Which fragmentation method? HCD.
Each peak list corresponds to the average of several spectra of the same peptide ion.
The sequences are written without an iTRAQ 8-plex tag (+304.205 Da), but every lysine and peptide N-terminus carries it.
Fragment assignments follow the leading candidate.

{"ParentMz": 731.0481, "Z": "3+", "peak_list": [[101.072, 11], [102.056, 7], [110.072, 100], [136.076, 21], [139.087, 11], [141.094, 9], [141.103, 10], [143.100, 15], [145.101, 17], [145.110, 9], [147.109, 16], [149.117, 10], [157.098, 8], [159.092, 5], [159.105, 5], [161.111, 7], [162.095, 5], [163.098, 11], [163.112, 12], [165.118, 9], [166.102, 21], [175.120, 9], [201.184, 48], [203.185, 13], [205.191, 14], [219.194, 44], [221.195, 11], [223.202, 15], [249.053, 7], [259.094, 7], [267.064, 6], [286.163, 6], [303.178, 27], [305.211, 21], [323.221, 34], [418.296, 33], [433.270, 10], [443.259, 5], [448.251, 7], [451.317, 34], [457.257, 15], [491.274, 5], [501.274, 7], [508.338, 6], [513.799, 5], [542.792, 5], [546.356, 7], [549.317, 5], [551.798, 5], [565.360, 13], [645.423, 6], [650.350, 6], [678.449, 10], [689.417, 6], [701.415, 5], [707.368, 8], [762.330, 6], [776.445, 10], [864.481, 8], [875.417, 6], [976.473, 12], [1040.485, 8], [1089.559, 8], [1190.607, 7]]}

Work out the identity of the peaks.
175.120,y1
303.178,y2
976.473,y8
1089.559,y9
1190.607,y10
418.296,b1
701.415,b4
864.481,b5
501.274,b6++
551.798,b7++
542.792,b7-H2O++
101.072,immonium Q
102.056,immonium E
110.072,immonium H
136.076,immonium Y
305.211,cleaved tag

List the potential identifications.
LPEGYHTLTLTQDDQR
Chance of being right: 99%